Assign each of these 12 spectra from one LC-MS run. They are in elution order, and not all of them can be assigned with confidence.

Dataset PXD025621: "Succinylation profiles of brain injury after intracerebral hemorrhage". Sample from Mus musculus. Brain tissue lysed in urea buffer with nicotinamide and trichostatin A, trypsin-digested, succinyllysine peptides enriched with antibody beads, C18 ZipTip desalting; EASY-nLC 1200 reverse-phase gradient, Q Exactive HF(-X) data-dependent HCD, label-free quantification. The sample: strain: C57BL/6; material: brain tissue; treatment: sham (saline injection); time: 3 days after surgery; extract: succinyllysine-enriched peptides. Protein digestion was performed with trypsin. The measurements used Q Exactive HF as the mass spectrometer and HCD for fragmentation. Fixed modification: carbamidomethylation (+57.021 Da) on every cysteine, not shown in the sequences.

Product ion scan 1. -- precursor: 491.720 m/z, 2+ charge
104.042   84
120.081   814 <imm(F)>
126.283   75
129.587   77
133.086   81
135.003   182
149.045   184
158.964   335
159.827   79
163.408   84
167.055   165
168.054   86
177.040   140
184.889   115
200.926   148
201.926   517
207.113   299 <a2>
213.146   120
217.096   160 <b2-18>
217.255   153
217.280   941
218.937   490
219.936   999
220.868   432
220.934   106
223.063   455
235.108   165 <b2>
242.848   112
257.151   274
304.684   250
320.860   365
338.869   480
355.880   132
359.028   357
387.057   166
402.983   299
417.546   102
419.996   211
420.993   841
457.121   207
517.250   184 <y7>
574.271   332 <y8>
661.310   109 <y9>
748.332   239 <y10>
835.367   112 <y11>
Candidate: FSSSGGGGGGGR (90%)

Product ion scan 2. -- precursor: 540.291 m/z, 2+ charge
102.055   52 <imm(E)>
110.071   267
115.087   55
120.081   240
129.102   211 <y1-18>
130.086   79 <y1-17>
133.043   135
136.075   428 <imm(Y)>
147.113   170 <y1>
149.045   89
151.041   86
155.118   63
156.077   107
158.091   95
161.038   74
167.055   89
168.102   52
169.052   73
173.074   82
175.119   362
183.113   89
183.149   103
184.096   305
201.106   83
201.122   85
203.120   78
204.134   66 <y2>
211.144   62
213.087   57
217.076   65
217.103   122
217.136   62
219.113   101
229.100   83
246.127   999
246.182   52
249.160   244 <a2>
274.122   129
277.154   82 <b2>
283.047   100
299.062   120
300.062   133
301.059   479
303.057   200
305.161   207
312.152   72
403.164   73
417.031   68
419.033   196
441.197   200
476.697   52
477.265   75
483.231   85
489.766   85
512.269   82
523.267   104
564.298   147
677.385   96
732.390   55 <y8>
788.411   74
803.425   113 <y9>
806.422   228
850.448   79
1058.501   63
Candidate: IYAGTGALEGK (70%)
Probable second peptide in the scan: CIELSSGSVK (2+, m/z 540.27): 246.182 -> y2, 274.122 -> b2, 403.164 -> b3, 477.265 -> y5, 564.298 -> y6, 677.385 -> y7, 806.422 -> y8

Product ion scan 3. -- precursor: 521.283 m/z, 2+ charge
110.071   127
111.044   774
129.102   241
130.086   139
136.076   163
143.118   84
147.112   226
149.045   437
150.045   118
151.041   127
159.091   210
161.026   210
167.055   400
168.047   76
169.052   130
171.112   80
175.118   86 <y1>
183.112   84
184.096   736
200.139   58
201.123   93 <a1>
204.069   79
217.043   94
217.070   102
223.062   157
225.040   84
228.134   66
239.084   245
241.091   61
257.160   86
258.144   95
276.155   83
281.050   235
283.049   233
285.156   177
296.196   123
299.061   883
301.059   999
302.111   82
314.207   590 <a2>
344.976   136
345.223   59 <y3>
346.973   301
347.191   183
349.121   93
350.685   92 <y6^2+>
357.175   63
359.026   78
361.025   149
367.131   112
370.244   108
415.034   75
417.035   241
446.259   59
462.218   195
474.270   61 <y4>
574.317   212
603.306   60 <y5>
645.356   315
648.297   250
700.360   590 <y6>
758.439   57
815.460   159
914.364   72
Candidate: K(+100.02)LPEELGR (80%)

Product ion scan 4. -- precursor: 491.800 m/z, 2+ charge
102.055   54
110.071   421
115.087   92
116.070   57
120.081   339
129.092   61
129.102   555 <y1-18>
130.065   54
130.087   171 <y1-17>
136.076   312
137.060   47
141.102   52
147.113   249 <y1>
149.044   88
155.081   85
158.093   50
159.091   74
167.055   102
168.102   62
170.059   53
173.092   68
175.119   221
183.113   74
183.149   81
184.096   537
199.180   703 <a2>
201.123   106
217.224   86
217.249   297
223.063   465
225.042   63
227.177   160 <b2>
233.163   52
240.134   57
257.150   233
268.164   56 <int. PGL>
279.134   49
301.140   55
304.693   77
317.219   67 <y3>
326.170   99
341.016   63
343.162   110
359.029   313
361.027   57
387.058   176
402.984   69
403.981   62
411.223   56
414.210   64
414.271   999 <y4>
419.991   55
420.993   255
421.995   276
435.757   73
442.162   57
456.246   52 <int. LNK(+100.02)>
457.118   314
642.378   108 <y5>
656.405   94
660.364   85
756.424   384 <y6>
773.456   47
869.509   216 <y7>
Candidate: LLNK(+100.02)PGLK (90%); alternatively ILNK(+100.02)PGLK (5%)
These differ only by I and L, which have the same mass.

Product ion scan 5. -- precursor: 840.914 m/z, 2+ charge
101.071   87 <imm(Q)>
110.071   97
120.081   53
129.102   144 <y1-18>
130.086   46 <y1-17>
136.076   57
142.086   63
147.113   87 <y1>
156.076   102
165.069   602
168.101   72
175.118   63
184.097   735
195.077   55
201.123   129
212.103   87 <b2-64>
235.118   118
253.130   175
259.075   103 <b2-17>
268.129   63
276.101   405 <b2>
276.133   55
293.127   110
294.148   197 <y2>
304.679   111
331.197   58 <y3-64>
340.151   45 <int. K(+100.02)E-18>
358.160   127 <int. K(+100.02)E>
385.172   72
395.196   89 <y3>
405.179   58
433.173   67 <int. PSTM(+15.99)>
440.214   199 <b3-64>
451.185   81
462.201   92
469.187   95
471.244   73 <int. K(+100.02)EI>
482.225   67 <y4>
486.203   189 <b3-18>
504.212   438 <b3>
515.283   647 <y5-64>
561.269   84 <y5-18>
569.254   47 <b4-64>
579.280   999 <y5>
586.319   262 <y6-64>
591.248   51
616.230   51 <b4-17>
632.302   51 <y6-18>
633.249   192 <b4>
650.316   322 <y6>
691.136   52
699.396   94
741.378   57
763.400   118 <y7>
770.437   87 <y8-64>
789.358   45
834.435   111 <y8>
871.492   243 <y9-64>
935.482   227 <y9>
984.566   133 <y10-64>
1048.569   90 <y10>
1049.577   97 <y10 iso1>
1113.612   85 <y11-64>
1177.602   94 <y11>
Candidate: M(+15.99)QK(+100.02)EITALAPSTM(+15.99)K (99%)

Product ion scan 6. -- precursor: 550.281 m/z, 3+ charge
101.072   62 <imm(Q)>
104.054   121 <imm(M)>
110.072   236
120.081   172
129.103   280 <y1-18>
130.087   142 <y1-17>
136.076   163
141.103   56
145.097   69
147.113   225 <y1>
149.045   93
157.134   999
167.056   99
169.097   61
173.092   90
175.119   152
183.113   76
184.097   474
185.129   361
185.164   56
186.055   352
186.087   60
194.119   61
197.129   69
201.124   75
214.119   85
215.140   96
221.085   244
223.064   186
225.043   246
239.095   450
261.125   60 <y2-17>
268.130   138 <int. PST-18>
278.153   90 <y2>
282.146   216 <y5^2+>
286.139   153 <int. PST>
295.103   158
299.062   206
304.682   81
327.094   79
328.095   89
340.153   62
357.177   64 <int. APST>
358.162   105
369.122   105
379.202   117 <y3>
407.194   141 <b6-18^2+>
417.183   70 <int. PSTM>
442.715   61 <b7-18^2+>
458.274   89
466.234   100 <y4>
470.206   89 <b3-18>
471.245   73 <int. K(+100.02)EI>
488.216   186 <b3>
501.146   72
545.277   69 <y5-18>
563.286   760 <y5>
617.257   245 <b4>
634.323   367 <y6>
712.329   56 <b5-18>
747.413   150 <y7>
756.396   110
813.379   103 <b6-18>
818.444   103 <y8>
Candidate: MQK(+100.02)EITALAPSTMK (99%)

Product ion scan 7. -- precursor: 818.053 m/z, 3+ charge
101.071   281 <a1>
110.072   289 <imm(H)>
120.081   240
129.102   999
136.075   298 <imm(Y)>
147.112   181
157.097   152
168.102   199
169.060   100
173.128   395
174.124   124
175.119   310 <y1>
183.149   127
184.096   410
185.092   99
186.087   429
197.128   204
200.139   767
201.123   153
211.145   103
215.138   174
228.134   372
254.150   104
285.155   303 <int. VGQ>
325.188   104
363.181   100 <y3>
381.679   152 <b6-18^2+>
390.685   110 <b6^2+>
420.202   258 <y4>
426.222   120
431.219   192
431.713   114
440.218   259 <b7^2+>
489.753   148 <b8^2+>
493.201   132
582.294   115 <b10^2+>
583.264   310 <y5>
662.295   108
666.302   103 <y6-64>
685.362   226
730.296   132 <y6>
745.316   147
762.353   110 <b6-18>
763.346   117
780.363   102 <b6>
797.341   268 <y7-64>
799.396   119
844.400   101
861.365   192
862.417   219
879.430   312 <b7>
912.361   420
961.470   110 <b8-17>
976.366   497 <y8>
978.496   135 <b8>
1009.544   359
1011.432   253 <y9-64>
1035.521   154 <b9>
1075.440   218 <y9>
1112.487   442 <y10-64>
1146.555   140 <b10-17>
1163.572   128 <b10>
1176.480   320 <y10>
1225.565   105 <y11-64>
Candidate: QQHGK(+100.02)TVVGQITVDMM(+15.99)YGGMR (95%)

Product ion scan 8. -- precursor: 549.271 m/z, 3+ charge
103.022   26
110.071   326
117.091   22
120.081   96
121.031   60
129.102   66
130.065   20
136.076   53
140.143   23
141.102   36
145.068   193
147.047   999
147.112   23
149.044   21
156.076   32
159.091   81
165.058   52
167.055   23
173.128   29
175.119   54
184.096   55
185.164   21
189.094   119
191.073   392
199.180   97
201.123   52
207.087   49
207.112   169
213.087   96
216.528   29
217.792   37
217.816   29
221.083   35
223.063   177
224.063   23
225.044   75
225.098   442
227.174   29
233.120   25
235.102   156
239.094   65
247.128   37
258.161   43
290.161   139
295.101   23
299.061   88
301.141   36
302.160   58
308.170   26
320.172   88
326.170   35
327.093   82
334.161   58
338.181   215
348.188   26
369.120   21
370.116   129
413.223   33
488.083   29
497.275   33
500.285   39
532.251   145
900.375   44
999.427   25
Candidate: unknown

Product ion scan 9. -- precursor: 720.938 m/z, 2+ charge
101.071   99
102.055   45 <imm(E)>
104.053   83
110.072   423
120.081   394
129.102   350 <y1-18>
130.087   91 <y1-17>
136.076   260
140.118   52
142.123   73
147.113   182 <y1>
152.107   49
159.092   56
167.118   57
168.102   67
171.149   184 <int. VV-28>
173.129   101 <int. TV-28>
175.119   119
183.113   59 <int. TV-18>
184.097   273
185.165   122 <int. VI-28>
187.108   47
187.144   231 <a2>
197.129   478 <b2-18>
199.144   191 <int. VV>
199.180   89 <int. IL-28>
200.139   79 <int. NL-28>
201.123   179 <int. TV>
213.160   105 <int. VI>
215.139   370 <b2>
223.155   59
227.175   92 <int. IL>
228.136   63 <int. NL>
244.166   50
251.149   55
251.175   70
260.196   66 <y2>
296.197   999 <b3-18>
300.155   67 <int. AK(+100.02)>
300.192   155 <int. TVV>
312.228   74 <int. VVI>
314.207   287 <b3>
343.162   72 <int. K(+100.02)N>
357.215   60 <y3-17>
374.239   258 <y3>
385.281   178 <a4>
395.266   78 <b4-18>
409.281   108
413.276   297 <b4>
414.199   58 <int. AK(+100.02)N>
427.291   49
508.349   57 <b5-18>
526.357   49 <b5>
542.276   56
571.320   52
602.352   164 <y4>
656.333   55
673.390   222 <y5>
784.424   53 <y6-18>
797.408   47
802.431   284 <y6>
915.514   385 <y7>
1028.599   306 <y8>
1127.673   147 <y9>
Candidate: LTVVILEAK(+100.02)NLK (99%)

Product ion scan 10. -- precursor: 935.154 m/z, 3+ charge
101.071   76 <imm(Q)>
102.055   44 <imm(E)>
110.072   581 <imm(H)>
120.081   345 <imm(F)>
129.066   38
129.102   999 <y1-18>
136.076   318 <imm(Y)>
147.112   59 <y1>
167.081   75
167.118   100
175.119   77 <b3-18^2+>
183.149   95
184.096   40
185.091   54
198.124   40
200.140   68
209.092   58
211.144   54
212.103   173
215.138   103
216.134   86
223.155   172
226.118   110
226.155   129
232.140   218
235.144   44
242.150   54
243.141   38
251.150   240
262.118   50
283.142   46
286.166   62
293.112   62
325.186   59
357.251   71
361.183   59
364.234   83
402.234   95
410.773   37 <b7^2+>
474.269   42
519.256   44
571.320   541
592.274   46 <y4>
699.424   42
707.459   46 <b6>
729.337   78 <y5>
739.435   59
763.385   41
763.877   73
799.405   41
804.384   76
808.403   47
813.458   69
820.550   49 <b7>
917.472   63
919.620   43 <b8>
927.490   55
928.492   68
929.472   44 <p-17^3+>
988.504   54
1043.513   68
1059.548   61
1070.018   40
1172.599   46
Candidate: RPLVLQLVNSTTEYAEFLHCK(+100.02)GK (60%)

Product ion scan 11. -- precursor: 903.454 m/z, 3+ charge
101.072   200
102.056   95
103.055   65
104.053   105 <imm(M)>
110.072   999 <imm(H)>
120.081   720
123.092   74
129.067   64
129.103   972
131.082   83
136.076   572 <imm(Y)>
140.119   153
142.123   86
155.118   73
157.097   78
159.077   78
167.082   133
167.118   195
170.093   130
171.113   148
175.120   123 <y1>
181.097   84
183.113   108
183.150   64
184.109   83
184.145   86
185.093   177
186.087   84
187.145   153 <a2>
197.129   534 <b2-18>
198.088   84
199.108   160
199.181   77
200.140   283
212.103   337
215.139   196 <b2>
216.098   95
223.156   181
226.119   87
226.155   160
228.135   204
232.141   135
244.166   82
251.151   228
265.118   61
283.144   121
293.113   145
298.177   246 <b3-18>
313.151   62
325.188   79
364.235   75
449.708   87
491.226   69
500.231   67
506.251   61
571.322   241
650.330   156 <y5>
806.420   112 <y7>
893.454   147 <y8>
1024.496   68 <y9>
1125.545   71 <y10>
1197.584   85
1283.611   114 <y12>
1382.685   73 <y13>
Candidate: LTTPTYGDLNHLVSATMSGVTTCLR (90%)

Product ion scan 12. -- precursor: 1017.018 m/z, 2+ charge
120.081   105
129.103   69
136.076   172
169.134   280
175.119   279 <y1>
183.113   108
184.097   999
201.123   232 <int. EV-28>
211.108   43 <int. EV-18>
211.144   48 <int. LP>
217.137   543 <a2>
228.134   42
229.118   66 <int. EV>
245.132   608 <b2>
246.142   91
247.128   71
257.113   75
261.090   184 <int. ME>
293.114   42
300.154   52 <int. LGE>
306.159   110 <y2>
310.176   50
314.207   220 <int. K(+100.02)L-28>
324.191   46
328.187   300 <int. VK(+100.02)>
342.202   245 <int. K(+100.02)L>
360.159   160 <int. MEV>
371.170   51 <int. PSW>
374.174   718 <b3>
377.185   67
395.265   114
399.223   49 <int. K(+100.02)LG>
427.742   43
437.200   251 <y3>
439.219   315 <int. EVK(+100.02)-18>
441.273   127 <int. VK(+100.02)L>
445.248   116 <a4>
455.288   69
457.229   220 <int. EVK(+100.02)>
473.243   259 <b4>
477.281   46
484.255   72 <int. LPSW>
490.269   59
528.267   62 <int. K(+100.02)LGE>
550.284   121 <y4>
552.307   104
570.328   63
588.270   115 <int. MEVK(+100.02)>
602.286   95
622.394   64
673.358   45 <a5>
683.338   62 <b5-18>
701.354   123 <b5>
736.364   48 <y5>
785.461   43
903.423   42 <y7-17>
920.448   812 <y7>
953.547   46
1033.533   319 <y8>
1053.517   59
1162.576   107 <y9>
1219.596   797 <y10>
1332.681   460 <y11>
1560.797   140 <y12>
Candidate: LMEVK(+100.02)LGELPSWIMMR (99%)